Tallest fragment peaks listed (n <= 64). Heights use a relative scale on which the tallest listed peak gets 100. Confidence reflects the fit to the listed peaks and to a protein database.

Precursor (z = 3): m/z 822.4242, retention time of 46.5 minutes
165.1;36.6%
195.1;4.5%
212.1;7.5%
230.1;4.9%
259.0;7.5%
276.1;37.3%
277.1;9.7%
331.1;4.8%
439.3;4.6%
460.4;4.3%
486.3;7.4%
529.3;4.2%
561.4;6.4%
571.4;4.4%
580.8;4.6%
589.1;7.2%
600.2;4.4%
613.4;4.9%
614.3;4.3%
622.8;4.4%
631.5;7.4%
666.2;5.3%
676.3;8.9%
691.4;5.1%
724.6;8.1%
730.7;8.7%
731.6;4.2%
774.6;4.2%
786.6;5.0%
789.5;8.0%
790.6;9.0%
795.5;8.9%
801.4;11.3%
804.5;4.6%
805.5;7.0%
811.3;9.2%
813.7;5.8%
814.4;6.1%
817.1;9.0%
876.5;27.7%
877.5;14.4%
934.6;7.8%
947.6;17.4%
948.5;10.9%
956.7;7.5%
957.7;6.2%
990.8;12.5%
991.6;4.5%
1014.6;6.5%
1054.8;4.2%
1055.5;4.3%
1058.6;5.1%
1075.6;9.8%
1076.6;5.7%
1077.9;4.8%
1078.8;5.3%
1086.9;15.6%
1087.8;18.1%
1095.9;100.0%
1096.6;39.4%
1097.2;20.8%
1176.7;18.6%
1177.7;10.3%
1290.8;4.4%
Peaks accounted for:
1095.9	y20++
276.1	b2
876.5	y8
1176.7	b10 or y11
947.6	y9
877.5	y8 iso1
990.8	y18++
948.5	y9 iso1
1075.6	y10
676.3	y6
795.5	b14++
730.7	y14++ or y20+++
789.5	y7
486.3	b4
561.4	y5
1076.6	y10 iso1
1058.6	y10-NH3
571.4	a5
460.4	y4
Best match: M(+15.99)QPLIDKYNGLTQASLDTELAK
Probability correct: 0.99
Calculated monoisotopic mass: 2464.2519 Da
Mass error: -0.5 ppm
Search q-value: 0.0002
Order taken from the database: M1-Q2, P3-L4, I5-T12, E19-K22

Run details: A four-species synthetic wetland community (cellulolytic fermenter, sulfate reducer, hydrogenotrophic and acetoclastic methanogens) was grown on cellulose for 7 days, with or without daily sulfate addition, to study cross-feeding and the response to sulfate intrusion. The sample: organism: Ruminiclostridium cellulolyticum + Desulfovibrio vulgaris + Methanospirillum hungatei + Methanosaeta concilii; strain: H10 + Hildenborough + JF-1 + GP6; material: cells (quad-culture cell pellet); medium: modified VM medium with 10 g/L cellulose. The peptides come from proteins digested with trypsin. MS/MS on LTQ Orbitrap Elite, fragmentation by HCD. Expect fragment mass errors of up to 0.5 m/z.